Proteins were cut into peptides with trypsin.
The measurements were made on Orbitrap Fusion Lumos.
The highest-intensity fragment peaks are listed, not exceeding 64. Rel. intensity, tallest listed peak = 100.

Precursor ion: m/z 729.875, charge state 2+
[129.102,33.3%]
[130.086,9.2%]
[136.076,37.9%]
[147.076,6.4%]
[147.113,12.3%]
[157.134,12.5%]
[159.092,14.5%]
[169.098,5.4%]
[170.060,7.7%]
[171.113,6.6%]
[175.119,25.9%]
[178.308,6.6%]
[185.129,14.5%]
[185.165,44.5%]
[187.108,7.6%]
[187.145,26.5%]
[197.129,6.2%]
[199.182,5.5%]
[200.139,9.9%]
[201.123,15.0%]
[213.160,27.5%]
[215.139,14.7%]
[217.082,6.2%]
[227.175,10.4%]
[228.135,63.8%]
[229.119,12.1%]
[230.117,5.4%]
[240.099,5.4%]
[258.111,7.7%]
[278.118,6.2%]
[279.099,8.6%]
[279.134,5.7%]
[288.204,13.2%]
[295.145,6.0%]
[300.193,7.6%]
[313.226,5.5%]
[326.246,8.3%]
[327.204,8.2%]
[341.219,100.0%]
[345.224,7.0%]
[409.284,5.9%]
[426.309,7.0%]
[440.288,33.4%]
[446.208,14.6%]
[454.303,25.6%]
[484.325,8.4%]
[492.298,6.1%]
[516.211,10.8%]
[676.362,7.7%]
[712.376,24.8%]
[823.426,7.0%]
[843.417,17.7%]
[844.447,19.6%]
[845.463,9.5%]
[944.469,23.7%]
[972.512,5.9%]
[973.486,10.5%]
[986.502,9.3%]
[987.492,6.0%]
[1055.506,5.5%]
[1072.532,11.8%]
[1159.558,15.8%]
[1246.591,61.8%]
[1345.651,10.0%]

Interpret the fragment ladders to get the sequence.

The precursor m/z of 729.875 at charge 2+ translates to a neutral mass of 1457.735 Da.

y ions: C-terminus first, starting mass water plus a proton (19.018):
y1 175.119: +156.101 = R
y3 345.224: +170.105 = possibly A + V, or G + L/I (order not shown)
y4 492.298: +147.074 = F
y6 712.376: +220.078 = possibly G + Y (order not shown)
y7 843.417: +131.041 = M
y8 944.469: +101.052 = T
y9 1072.532: +128.063 = Q
y10 1159.558: +87.026 = S
y11 1246.591: +87.033 = S
y12 1345.651: +99.060 = V
What is left from the last y ion to MH+: 113.09 = L/I

b series, read from the N-terminus, beginning at a proton (1.007):
b2 213.160: +212.153 = possibly L/I + V (order not shown)
b3 300.193: +87.033 = S

What the steps support is LVSSQTM[gap 220.078]F[gap 170.105]R; they leave the rest open. L stands for leucine or isoleucine, which have the same mass.

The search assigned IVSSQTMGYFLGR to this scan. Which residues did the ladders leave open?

220.078 Da is GY, whose residues add up to 220.085.
170.105 Da is LG, whose residues add up to 170.106.
Peptide mass: 1457.734 Da (calculated).

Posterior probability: 0.99
Peak annotations:
* 175.12 = y1 +R
* 345.22 = y3 +LG
* 492.30 = y4 +F
* 712.38 = y6 +GY
* 843.42 = y7 +M
* 944.47 = y8 +T
* 1072.53 = y9 +Q
* 1159.56 = y10 +S
* 1246.59 = y11 +S
* 1345.65 = y12 +V
* 213.16 = b2 +IV
* 300.19 = b3 +S
* 1055.51 = y9-17
* 185.17 = a2
* 136.08 = Y immonium